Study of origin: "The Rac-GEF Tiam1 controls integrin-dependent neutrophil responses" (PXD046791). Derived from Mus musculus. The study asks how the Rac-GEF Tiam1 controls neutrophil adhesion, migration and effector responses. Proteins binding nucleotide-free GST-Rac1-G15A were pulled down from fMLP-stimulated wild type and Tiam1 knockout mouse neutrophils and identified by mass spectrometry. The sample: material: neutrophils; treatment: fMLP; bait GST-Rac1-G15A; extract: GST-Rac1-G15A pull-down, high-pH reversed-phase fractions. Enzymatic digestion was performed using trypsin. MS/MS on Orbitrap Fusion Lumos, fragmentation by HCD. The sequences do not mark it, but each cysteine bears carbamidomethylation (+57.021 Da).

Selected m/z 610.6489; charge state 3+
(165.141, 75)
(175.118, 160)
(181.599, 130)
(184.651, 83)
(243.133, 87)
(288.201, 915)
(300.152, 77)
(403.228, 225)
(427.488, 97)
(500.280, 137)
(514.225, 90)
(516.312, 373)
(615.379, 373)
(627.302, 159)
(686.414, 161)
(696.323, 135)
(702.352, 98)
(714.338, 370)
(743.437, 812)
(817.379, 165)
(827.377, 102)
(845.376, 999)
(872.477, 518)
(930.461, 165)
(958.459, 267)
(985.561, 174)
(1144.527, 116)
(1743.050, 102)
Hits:
1. [Formyl]-ERAEISMLEGAVLDIR (favoured)
Labelled peaks: 175.118 [y1], 243.133 [internal EI], 288.201 [y2], 300.152 [internal LEG], 403.228 [y3], 514.225 [b4], 516.312 [y4], 615.379 [y5], 627.302 [b5], 686.414 [y6], 696.323 [b6-H2O], 714.338 [b6], 743.437 [y7], 817.379 [a7], 845.376 [b7], 872.477 [y8], 930.461 [a8], 958.459 [b8], 985.561 [y9], 1144.527 [b10]